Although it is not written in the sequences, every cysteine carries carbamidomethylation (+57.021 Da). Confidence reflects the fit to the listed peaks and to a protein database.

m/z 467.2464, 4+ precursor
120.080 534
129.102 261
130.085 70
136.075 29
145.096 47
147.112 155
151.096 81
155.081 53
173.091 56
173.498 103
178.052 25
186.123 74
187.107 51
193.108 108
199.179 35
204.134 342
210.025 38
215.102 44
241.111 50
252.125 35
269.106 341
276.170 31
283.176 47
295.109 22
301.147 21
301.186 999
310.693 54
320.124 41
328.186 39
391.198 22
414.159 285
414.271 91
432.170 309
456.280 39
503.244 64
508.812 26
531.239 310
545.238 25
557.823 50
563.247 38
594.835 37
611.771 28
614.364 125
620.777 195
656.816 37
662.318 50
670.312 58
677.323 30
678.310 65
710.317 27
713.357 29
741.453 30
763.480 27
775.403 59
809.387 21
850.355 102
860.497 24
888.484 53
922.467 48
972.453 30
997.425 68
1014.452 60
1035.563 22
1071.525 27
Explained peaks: y(1) +K (147.112); y(2) +G (204.134); y(3) +P (301.186); y(3)++ (151.096); y(4) +I (414.271); y(7) +DVL (741.453); y(9)++ +FK (508.812); y(11)++ +GD (594.835); b(2) +HM (269.106); b(3) +Y (432.170); b(4) +V (531.239); b(5) +F (678.310); b(7) +GD (850.355); b(8) +F (997.425); b(10)++ +KD (620.777); b(11)++ +V (670.312); y(1)-H2O (129.102); y(1)-NH3 (130.085); y(2)-H2O (186.123); y(2)-NH3 (187.107); y(3)-H2O (283.176); b(3)-H2O (414.159); b(10)-H2O++ (611.771); a(2) (241.111); a(4) (503.244); internal-PG (155.081); internal-DV (215.102); internal-FK (276.170); internal-MY (295.109); internal-FGD (320.124); internal-DVL (328.186); internal-DFK (391.198); internal-KDVL (456.280); imm(F) (120.080); imm(Y) (136.075)
ID: HMYVFGDFKDVLIPGK (0.99)
PTMs: none | Monoisotopic mass: 1864.9546 Da | Protein match: Endoplasmic reticulum resident protein 44 (Erp44, Q9D1Q6) | Species: Mus musculus | Neutral mass: 1864.956 Da | Order taken from the database: H1-M2, G6-D7

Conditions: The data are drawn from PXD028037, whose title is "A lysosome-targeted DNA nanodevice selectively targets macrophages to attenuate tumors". This one is from Mus musculus. Cells lysed in 4% sodium deoxycholate, reduced with DTT, alkylated with iodoacetamide, trypsin digested overnight, SDC removed by TFA precipitation, desalted on Oasis HLB µElution plate; LC-MS/MS on Orbitrap Fusion Lumos. Protein digestion was performed with trypsin. Instrument and fragmentation method: Orbitrap Fusion Lumos, HCD.